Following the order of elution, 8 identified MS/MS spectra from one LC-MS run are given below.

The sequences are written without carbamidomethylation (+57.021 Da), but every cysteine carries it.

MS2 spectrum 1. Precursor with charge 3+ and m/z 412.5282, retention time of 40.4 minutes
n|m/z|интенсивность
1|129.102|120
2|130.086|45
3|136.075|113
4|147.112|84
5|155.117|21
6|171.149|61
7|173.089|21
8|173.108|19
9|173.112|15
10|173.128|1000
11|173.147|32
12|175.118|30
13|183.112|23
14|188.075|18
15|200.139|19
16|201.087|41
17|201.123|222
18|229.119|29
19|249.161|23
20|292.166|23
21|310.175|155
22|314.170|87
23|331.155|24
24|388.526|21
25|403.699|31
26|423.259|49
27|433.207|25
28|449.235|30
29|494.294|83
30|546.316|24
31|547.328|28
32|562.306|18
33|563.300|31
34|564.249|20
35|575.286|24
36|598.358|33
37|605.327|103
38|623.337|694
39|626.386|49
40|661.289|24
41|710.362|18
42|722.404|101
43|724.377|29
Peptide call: KLDSMPMEER [90%]
Modifications: none; Molecular formula: C50H86N14O18S2; Mass error: -4.7 ppm; Cleavages seen: 4 of 9; Observed mass: 1234.563 Da; Order not shown by the fragments: K1-M5
Annotated peaks:
y1	175.118
y5++	331.155
y3	433.207
y4	564.249
b5	575.286
y5	661.289

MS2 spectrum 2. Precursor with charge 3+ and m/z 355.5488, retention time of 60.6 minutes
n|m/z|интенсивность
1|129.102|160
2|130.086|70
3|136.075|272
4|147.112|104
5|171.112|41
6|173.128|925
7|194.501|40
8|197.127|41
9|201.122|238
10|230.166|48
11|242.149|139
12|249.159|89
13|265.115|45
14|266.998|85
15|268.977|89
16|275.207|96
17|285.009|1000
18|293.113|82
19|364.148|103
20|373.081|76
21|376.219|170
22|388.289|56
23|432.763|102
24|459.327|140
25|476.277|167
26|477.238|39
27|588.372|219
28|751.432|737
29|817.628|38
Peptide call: LSIYEALKK [99%]
Modifications: none; Molecular formula: C50H85N11O14; Mass error: -3.0 ppm; Cleavages seen: 8 of 8; Observed mass: 1063.625 Da; Order not shown by the fragments: none
Annotated peaks:
y1-H2O	129.102
y1-NH3	130.086
imm Y	136.075
y1	147.112
a2	173.128
b2	201.122
y4++	230.166
internal-YE-CO	265.115
y2	275.207
internal-YE	293.113
internal-YEA	364.148
y6++	376.219
y3	388.289
y7++	432.763
y4	459.327
y8++	476.277
y5	588.372
y6	751.432

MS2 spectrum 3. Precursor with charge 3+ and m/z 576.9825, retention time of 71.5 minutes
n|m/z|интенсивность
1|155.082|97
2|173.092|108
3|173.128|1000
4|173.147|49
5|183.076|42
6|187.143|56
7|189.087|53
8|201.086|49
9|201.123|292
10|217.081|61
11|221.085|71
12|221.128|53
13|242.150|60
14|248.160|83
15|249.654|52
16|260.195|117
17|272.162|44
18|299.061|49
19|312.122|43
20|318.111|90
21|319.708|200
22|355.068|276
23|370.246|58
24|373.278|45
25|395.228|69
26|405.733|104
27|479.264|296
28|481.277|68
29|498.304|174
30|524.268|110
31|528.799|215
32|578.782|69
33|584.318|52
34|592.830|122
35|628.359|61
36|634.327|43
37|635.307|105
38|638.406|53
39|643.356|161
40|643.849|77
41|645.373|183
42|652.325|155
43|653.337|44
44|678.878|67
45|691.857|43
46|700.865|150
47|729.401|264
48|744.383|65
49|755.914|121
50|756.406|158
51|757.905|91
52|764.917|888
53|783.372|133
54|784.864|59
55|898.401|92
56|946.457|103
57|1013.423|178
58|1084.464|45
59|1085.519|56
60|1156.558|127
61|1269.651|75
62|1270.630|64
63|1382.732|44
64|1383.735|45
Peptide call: SLATTRPTVNAEDLLK [90%]
Modifications: none; Molecular formula: C74H129N21O26; Mass error: -9.3 ppm; Cleavages seen: 6 of 15; Observed mass: 1727.926 Da; Order not shown by the fragments: S1-L2, R6-D13, L15-K16
Annotated peaks:
a2	173.128
y3++	187.143
b2	201.123
y2	260.195
b3	272.162
y3	373.278
b8-H2O++	405.733
y11++	628.359
y12++	678.878
y13++	729.401
y14-H2O++	755.914
y14-NH3++	756.406
y14++	764.917

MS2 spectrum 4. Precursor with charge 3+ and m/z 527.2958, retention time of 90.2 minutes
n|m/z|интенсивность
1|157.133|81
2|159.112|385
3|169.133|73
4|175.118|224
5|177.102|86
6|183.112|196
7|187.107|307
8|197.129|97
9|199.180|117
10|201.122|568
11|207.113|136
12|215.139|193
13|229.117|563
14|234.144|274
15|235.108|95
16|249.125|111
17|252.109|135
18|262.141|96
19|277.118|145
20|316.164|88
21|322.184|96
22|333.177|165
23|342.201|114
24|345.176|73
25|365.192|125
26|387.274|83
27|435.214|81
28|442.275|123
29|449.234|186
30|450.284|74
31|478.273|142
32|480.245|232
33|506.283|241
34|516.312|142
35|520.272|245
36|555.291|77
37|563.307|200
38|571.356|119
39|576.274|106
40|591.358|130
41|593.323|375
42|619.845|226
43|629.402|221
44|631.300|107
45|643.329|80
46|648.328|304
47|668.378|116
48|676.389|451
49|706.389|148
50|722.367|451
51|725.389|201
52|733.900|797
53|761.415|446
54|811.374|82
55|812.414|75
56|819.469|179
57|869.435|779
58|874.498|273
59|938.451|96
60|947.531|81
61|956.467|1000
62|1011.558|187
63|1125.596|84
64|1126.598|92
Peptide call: IDLLNHLIQASQSK [99%]
Modifications: none; Molecular formula: C69H118N20O22; Mass error: -4.7 ppm; Cleavages seen: 11 of 13; Observed mass: 1578.866 Da; Order not shown by the fragments: S11-Q12, S13-K14
Annotated peaks:
a2	201.122
b2	229.117
y2	234.144
internal-NH	252.109
b3	342.201
y3-NH3	345.176
internal-LNH	365.192
y4	449.234
internal-LLNH	478.273
y9++	506.283
y5	520.272
y10++	563.307
y11++	619.845
y6-NH3	631.300
y6	648.328
y12++	676.389
b6	706.389
y13-NH3++	725.389
y13++	733.900
y7	761.415
b7	819.469
y8	874.498
y9	1011.558
y10	1125.596
y10 isotope	1126.598
Probable co-eluting peptide: VSFELFADK (2+, m/z 528.27): b2 187.107, y2 262.141, y3 333.177, y4 480.245, y6 722.367, y7 869.435, y8 956.467

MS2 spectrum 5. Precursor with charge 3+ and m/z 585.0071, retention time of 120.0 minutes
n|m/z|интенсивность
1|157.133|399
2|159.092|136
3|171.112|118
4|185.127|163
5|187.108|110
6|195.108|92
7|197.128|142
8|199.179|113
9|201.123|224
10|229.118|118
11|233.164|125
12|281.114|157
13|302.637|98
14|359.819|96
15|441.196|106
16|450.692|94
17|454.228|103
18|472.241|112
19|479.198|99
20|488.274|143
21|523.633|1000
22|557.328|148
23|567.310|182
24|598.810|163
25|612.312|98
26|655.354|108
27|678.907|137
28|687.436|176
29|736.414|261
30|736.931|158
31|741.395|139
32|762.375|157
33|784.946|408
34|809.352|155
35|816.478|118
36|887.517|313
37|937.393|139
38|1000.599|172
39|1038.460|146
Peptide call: LAPDLDKIAESLNLLK [90%]
Modifications: none; Molecular formula: C79H137N19O25; Mass error: -2.2 ppm; Cleavages seen: 7 of 15; Observed mass: 1751.999 Da; Order not shown by the fragments: L1-A2, L5-K7, S11-K16
Annotated peaks:
a2	157.133
b2	185.127
internal-PDLD	441.196
internal-DLDK	472.241
y14+++	523.633
y12++	678.907
y6	687.436
y13++	736.414
y14++	784.946
y7	816.478
y8	887.517
y9	1000.599

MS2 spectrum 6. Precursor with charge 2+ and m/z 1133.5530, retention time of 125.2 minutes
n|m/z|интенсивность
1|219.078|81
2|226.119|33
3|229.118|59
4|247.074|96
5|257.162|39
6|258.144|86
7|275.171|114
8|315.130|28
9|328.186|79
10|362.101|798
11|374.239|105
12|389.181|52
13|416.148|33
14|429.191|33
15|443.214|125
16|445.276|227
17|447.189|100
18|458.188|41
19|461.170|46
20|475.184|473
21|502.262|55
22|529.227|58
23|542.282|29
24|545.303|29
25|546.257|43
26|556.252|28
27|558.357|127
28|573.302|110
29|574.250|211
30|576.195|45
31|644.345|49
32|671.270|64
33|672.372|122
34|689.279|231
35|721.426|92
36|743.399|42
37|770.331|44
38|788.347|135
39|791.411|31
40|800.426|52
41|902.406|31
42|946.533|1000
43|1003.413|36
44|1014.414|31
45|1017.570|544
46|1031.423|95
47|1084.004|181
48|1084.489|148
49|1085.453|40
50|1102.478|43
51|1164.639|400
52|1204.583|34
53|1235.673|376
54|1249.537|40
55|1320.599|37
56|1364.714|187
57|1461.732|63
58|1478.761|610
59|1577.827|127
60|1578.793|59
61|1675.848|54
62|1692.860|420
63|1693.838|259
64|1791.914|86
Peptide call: DMDLVDVNEAFAPQYLAVQK [99%]
Modifications: none; Molecular formula: C101H156N24O33S; Mass error: -3.2 ppm; Cleavages seen: 16 of 19; Observed mass: 2265.091 Da; Order not shown by the fragments: D1-M2, P13-Q14, Q19-K20
Annotated peaks:
a2	219.078
internal-PQ	226.119
internal-DL	229.118
b2	247.074
y2-H2O	257.162
y2-NH3	258.144
y2	275.171
internal-NEA	315.130
internal-DLV	328.186
b3	362.101
y3	374.239
internal-PQY	389.181
internal-DLVD	443.214
y4	445.276
a4	447.189
internal-DVNE	458.188
b4	475.184
internal-PQYL	502.262
a5	546.257
y5	558.357
internal-PQYLA	573.302
b5	574.250
b6-H2O	671.270
internal-PQYLAV	672.372
b6	689.279
y6	721.426
b7-H2O	770.331
b7	788.347
y8	946.533
b9-NH3	1014.414
y9	1017.570
b9	1031.423
b10	1102.478
y10	1164.639
y11	1235.673
b11	1249.537
y12	1364.714
y13-NH3	1461.732
y13	1478.761
y14	1577.827
y15	1692.860
y16	1791.914

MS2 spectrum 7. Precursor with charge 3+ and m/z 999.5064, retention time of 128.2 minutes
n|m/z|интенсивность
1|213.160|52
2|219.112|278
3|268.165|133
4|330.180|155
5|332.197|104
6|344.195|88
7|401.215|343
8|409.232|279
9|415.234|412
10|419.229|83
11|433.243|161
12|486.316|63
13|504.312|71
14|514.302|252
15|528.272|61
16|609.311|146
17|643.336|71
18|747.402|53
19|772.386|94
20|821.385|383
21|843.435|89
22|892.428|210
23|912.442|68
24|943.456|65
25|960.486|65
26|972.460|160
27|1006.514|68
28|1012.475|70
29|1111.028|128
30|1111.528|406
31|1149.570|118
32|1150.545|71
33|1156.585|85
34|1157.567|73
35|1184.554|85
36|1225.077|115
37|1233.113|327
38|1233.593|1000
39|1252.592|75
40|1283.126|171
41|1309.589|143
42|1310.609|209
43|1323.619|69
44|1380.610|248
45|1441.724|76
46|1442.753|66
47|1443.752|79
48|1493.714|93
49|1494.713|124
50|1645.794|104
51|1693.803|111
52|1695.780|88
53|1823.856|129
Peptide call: FALTVPFPTSLEAEIACGSLAPDAEPHR [90%]
Modifications: only the fixed ones; Molecular formula: C134H206N34O42S; Mass error: +7.5 ppm; Cleavages seen: 15 of 27; Observed mass: 2995.497 Da; Order not shown by the fragments: F1-A2, P8-E12, A13-E14, G18-L20, P22-D23, A24-E25, P26-R28
Annotated peaks:
b2	219.112
b3	332.197
internal-VPF	344.195
y3	409.232
b4-H2O	415.234
b4	433.243
b5-H2O	514.302
y5	609.311
y7	821.385
y8	892.428
y21++	1111.028
y11	1149.570
y22++	1184.554
y23++	1233.113
y12	1309.589
y13	1380.610
y14	1493.714
y14 isotope	1494.713
y16	1693.803

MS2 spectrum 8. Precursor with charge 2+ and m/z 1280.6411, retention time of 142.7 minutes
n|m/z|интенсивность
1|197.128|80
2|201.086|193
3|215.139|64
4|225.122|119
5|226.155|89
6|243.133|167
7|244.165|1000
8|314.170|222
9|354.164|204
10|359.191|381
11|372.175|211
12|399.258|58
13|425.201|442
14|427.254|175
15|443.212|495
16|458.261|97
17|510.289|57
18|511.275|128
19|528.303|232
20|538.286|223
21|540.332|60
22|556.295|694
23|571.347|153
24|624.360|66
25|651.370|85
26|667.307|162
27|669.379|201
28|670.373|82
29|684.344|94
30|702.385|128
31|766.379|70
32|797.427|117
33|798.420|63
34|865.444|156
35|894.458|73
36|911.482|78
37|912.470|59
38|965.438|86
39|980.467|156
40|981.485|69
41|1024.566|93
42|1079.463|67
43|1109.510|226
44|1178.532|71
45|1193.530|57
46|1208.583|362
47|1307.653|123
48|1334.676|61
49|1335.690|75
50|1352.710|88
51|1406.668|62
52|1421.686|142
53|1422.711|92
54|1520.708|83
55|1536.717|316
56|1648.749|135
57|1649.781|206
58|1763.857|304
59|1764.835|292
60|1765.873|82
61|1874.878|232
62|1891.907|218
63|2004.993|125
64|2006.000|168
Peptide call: ELEALIQNLDNVVEDYMLVDPK [99%]
Modifications: none; Molecular formula: C113H182N26O39S; Mass error: -4.0 ppm; Cleavages seen: 19 of 21; Observed mass: 2559.268 Da; Order not shown by the fragments: E1-L2, P21-K22
Annotated peaks:
internal-EA	201.086
a2	215.139
b2-H2O	225.122
y2-H2O	226.155
b2	243.133
y2	244.165
internal-LEA	314.170
b3-H2O	354.164
y3	359.191
b3	372.175
b4-H2O	425.201
internal-LEAL	427.254
b4	443.212
y4	458.261
a5	528.303
b5-H2O	538.286
b5	556.295
y5	571.347
b6-H2O	651.370
b6	669.379
y6	702.385
b7	797.427
y7	865.444
b8-NH3	894.458
b8	911.482
y8	980.467
b9	1024.566
y9	1109.510
y10	1208.583
y11	1307.653
b12-H2O	1334.676
b12-NH3	1335.690
b12	1352.710
y12	1421.686
y13	1536.717
y15	1763.857
y16-NH3	1874.878
y16	1891.907
y17	2004.993
y17 isotope	2006.000

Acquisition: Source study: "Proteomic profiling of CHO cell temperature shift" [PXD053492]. Sample: Cricetulus griseus. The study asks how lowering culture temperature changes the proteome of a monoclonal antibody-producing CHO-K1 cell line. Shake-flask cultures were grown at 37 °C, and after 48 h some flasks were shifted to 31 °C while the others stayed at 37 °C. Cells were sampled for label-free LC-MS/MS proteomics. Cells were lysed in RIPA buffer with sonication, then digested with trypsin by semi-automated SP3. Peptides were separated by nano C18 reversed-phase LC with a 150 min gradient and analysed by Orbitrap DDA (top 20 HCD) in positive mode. Conditions of this sample: strain: CHO-K1 (monoclonal antibody producing); material: cells; medium: SFM-II; treatment: temperature shift to 31 °C. Proteolysis: trypsin. Fragmentation: HCD; instrument: Orbitrap Eclipse.